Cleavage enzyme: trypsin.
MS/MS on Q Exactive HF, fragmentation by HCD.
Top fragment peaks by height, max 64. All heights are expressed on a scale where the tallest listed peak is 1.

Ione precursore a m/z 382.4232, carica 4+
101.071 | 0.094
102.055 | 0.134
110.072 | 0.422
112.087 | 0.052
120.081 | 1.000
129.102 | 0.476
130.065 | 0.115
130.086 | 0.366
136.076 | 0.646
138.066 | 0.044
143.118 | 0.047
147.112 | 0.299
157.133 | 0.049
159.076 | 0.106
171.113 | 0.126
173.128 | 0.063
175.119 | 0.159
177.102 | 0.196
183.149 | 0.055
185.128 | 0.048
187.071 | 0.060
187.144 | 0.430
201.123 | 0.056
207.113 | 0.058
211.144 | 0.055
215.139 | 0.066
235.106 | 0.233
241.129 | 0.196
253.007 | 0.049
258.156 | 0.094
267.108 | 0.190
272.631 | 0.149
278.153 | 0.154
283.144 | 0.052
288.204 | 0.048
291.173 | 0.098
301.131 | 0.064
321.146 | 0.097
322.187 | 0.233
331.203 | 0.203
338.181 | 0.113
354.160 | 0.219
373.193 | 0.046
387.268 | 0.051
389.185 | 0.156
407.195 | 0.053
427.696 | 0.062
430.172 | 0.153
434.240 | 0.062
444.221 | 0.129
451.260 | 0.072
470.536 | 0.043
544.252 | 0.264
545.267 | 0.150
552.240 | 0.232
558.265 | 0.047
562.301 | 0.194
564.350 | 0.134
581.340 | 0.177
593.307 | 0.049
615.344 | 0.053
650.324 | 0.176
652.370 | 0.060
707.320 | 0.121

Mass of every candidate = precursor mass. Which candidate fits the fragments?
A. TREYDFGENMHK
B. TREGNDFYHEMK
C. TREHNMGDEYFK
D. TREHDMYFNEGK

B

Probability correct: 99%
Fragment matches:
mz,ion
102.055,immonium E
110.072,immonium H
112.087,immonium R-NH3
120.081,immonium F
129.102,y(1)-H2O
130.086,y(1)-NH3
136.076,immonium Y
147.112,y(1)
159.076,int. EG-CO
187.071,int. EG
241.129,b(2)-NH3
258.156,b(2)
267.108,int. HE
272.631,y(4)++
278.153,y(2)
301.131,int. YH
354.160,y(5)++
389.185,y(3)-H2O
407.195,y(3)
427.696,y(6)++
430.172,int. YHE
444.221,b(4)
544.252,y(4)
552.240,b(9)-NH3++
558.265,b(5)
707.320,y(5)